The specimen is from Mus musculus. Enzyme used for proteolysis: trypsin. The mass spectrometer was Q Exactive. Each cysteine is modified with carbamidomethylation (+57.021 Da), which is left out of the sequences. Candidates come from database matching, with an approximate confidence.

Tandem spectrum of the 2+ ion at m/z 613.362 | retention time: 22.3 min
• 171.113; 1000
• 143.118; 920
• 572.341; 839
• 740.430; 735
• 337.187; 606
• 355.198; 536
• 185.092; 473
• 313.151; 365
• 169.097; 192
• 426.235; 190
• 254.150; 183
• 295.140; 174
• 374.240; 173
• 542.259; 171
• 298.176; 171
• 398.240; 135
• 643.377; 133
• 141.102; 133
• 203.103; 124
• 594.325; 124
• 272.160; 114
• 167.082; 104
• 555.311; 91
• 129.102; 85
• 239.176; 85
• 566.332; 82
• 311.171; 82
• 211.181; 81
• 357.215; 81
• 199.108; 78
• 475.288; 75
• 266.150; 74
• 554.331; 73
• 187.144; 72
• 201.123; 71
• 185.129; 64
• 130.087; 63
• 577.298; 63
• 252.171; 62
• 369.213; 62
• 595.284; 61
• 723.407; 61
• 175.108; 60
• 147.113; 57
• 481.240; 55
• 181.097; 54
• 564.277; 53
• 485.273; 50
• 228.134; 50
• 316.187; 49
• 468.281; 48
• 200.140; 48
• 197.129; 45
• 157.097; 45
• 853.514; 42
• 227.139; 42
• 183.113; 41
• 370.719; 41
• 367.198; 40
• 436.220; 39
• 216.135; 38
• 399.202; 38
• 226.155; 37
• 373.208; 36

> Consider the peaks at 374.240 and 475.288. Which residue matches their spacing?
The spacing of 101.048 matches threonine (T), whose residue mass is 101.048.

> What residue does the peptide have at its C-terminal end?
Lysine (K).

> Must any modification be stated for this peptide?
No, nothing to report.

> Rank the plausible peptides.
  AVTTIPAPTNLK: firm

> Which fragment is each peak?
y1 at 147.113; y3 at 374.240; y4 at 475.288; y5 at 572.341; y6 at 643.377; y7 at 740.430; y7++ at 370.719; y8 at 853.514; b2 at 171.113; b3 at 272.160; b4 at 373.208; y1-H2O at 129.102; y1-NH3 at 130.087; y3-NH3 at 357.215; y5-H2O at 554.331; y5-NH3 at 555.311; y7-NH3 at 723.407; b3-H2O at 254.150; b4-H2O at 355.198; b5-H2O at 468.281; a2 at 143.118; internal PA-CO at 141.102; internal PA at 169.097; internal TT-CO at 175.108; internal PT-H2O at 181.097; internal VT-H2O at 183.113; internal TT-H2O at 185.092; internal PT at 199.108; internal NL-CO at 200.140; internal VT at 201.123; internal TT at 203.103; internal NL at 228.134; internal PAP at 266.150; internal PTN-H2O at 295.140; internal TTI-H2O at 298.176; internal PTN at 313.151; internal TTI at 316.187; internal PAPT at 367.198; internal PTNL at 426.235; internal PAPTN at 481.240; internal PAPTNL at 594.325

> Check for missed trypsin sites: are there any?
Missed cleavages: none.